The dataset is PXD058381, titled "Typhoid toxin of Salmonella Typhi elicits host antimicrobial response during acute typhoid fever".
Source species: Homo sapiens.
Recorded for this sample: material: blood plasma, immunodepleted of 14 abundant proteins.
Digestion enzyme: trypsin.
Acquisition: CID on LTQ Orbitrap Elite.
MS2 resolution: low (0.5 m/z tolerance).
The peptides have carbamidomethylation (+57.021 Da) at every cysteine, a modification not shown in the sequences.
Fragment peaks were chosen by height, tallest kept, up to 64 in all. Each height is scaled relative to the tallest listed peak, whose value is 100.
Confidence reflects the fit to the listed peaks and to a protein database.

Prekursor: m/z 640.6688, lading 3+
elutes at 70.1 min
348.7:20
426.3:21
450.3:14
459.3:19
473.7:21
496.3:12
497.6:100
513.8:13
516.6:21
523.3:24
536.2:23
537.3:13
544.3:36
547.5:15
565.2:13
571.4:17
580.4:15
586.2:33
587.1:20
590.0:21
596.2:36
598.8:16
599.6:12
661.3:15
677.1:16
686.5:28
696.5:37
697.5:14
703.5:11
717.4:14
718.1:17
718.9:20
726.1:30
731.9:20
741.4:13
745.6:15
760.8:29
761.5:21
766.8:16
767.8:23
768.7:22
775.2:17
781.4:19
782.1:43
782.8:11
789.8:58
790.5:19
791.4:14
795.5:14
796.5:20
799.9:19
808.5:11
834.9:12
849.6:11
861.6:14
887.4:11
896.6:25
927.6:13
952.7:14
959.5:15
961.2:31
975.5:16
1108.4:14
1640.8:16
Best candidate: [Formyl]-EALKESQLPTVMDFRK
Certainty: 85%
Could also be: none of these (prob. 15%)
Modifications: formylation on the N-terminus | Theoretical neutral mass: 1918.9822 Da | Error: +1.2 ppm | Bond coverage: 9 of 15 | From protein: Apolipoprotein B-100 (APOB, P04114) | Neutral mass: 1918.985 Da
Peak labels:
348.7:20 <?>
426.3:21 <?>
450.3:14 <y3>
459.3:19 <?>
473.7:21 <?>
496.3:12 <?>
497.6:100 <y8++>
513.8:13 <?>
516.6:21 <?>
523.3:24 <?>
536.2:23 <?>
537.3:13 <?>
544.3:36 <?>
547.5:15 <y4-H2O>
565.2:13 <?>
571.4:17 <a5>
580.4:15 <?>
586.2:33 <?>
587.1:20 <?>
590.0:21 <?>
596.2:36 <?>
598.8:16 <?>
599.6:12 <?>
661.3:15 <?>
677.1:16 <?>
686.5:28 <b6>
696.5:37 <y5>
697.5:14 <y5 isotope>
703.5:11 <?>
717.4:14 <?>
718.1:17 <?>
718.9:20 <?>
726.1:30 <y12++>
731.9:20 <?>
741.4:13 <?>
745.6:15 <?>
760.8:29 <?>
761.5:21 <?>
766.8:16 <?>
767.8:23 <?>
768.7:22 <?>
775.2:17 <?>
781.4:19 <?>
782.1:43 <?>
782.8:11 <?>
789.8:58 <y13++>
790.5:19 <?>
791.4:14 <?>
795.5:14 <y6>
796.5:20 <b7-H2O>
799.9:19 <?>
808.5:11 <?>
834.9:12 <?>
849.6:11 <?>
861.6:14 <?>
887.4:11 <b15++>
896.6:25 <y7>
927.6:13 <b8>
952.7:14 <?>
959.5:15 <?>
961.2:31 <?>
975.5:16 <?>
1108.4:14 <?>
1640.8:16 <?>